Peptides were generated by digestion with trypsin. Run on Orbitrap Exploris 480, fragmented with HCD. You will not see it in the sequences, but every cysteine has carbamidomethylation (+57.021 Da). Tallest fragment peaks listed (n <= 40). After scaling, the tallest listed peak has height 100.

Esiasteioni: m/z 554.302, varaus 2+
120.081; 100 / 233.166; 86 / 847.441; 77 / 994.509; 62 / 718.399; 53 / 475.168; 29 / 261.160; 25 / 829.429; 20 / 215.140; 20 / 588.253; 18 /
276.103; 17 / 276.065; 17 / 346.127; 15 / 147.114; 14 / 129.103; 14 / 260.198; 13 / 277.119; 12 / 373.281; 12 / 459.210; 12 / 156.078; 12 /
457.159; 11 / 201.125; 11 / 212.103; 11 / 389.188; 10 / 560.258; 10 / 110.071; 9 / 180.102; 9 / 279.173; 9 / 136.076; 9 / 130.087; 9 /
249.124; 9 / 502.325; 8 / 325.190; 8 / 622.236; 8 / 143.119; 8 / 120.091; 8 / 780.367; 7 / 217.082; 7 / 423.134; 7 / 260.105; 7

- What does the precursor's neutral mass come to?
  Neutral mass: 1106.589 Da; formula: (m/z − 1.00728) × 2.

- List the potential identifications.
  IFESEEILK
Probability: 0.99

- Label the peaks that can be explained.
  y(1) +K	147.114
y(2) +L	260.198
y(3) +I	373.281
y(4) +E	502.325
y(6) +SE	718.399
y(7) +E	847.441
y(8) +F	994.509
b(2) +IF	261.160
y(1)-H2O	129.103
y(1)-NH3	130.087
y(7)-H2O	829.429
a(2)	233.166
int(ES)	217.082
int(FE-CO)	249.124
int(FE)	277.119
int(ESE)	346.127
int(SEEI)	459.210
int(ESEE)	475.168
immonium F	120.081

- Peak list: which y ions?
  y1, y2, y3, y4, y6, y7 and y8.

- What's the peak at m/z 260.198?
  The ion at m/z 260.198 is y(2), corresponding to the last 2 residues (LK), charge 1+.

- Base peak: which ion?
  At m/z 120.081 the ion is immonium F, which denotes the immonium ion of phenylalanine.

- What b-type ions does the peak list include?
  b2.